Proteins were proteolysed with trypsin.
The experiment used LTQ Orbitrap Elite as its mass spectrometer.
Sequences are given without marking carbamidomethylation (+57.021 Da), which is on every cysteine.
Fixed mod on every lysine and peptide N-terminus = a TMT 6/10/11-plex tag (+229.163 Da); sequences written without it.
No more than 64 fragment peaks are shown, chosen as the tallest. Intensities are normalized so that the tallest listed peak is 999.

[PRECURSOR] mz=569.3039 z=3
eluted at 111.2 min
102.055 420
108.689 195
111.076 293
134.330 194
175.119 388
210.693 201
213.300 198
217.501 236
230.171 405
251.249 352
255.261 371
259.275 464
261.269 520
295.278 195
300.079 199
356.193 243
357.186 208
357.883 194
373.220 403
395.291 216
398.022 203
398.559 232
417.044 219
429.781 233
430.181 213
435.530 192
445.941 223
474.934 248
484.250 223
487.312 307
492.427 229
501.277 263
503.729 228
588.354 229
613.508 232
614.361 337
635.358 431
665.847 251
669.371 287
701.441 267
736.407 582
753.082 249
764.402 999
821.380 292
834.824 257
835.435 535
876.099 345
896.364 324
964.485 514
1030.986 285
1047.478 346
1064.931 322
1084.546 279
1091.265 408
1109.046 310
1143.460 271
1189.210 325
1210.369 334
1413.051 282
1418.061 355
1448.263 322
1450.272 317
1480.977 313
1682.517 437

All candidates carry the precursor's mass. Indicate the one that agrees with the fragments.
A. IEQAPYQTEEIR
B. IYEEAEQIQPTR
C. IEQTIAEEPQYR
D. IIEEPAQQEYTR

It is B, IYEEAEQIQPTR. Totals of matched b and y ions: 1 for A, 8 for B, 2 for C and 1 for D.

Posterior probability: 99%
What each peak is: 102.055 [imm. E], 175.119 [y1], 230.171 [cleaved tag], 356.193 [y3-NH3], 373.220 [y3], 484.250 [y4-NH3], 501.277 [y4], 614.361 [y5], 635.358 [b3], 736.407 [a4], 764.402 [b4], 835.435 [b5], 964.485 [b6]